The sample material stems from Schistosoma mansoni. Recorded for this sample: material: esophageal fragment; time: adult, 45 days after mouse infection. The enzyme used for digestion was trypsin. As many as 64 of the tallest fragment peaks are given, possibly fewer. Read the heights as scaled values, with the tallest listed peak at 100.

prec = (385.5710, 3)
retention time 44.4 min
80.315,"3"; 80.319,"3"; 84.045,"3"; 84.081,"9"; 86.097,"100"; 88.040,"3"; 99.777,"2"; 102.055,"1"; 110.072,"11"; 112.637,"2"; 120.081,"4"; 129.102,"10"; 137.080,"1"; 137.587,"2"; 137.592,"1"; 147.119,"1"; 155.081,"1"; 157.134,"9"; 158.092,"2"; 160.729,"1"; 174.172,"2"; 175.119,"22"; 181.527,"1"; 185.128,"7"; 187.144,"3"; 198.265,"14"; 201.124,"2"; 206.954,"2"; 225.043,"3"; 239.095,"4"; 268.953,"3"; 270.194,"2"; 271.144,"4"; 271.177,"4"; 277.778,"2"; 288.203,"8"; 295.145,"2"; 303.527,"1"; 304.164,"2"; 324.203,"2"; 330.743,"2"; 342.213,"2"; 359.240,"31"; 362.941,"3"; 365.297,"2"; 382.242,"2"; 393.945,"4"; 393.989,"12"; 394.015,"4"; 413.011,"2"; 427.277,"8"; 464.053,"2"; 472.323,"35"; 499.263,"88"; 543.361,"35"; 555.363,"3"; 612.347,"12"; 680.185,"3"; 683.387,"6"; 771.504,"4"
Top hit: RLNDIALAIR (confidence 99%)
Chemical formula: C50H91N17O14
Matched intensity: 70%
Backbone bonds with an ion: 7 of 9
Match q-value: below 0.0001
Precursor neutral mass: 1153.691 Da
Annotation: {"86.10": "imm L/I", "88.04": "imm D", "157.13": "int(IA-CO)", "158.09": "y_1-NH3", "175.12": "y_1", "185.13": "int(IA)", "270.19": "b_2", "271.18": "y_2-NH3", "288.20": "y_2", "342.21": "y_3-NH3", "359.24": "y_3", "472.32": "y_4", "499.26": "b_4", "543.36": "y_5", "612.35": "b_5", "683.39": "b_6"}